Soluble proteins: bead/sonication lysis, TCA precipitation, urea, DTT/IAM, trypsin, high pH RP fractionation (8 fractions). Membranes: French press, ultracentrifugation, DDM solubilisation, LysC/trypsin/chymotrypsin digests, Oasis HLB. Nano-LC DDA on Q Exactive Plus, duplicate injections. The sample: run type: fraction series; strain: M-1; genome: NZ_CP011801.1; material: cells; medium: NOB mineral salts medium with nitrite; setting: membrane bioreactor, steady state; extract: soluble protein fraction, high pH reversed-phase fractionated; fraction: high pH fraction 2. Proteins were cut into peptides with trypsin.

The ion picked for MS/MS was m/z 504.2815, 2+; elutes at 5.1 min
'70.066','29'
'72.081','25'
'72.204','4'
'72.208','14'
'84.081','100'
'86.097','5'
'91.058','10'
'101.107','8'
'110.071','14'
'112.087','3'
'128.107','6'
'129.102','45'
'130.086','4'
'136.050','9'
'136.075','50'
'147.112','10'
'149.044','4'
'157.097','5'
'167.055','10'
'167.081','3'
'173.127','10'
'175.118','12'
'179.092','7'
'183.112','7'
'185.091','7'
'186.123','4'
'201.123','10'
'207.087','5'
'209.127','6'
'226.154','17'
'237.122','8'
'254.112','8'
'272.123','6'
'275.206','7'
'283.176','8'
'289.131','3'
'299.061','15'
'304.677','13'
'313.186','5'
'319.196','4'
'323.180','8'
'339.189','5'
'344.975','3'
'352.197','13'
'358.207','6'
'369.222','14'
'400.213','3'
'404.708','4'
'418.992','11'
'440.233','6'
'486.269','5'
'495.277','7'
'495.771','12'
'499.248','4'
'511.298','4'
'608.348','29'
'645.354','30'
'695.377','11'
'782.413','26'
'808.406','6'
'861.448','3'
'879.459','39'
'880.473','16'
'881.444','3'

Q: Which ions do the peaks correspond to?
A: imm(P) at 70.066, imm(K-NH3) at 84.081, a1 at 101.107, imm(R-NH3) at 112.087, y1 at 175.118, b2-NH3 at 209.127, b2 at 226.154, internal PSS-H2O at 254.112, internal PSS at 272.123, y6++ at 304.677, b3 at 313.186, y7-H2O++ at 339.189, y3-NH3 at 352.197, y3 at 369.222, b4 at 400.213, y9++ at 440.233, precursor-H2O++ at 495.277, precursor-NH3++ at 495.771, y5 at 511.298, y6 at 608.348, y7 at 695.377, y8 at 782.413, y9-H2O at 861.448, y9 at 879.459

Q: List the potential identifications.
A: KPSSPAAPPR [99%]

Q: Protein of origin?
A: Lon protease (lon, A0A0K2GGH6), residues 795 to 804.